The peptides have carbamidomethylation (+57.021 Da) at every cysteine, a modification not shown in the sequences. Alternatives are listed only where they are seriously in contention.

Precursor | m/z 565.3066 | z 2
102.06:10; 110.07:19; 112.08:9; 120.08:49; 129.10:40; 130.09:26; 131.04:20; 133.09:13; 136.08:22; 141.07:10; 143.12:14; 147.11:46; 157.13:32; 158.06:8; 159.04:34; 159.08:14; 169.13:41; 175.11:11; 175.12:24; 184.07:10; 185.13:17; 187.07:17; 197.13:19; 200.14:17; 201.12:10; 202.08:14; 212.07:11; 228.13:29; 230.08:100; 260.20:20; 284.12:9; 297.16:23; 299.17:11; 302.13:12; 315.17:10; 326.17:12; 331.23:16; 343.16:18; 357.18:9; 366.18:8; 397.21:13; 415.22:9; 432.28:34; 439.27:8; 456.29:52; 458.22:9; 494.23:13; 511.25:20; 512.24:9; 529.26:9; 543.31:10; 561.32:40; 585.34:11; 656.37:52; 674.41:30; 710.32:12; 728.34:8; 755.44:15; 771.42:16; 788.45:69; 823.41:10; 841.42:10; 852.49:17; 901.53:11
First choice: [+42.0106]-DALNIETAIK
Assignment confidence: 0.99
Next best: none
Intensity explained: 32%
Bond coverage: 8 of 9
Observed mass: 1128.599 Da
Residues the ladder does not order: D1-A2
Peak assignments: 147.11 = y1; 260.20 = y2; 331.23 = y3; 432.28 = y4; 561.32 = y5; 674.41 = y6; 788.45 = y7; 901.53 = y8; 129.10 = y1-H2O; 130.09 = y1-NH3; 543.31 = y5-H2O; 771.42 = y7-NH3; 284.12 = internal ETA-H2O; 299.17 = internal ALN; 302.13 = internal ETA; 357.18 = internal NIE; 415.22 = internal IETA; 458.22 = internal NIET; 102.06 = imm E

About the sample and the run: The sample was obtained from Homo sapiens. Sample conditions: run type: fraction series; strain: HCCLM3; material: cells; health: hepatocellular carcinoma; method: Q Exactive, data-dependent LC-MS/MS. These are HCD spectra.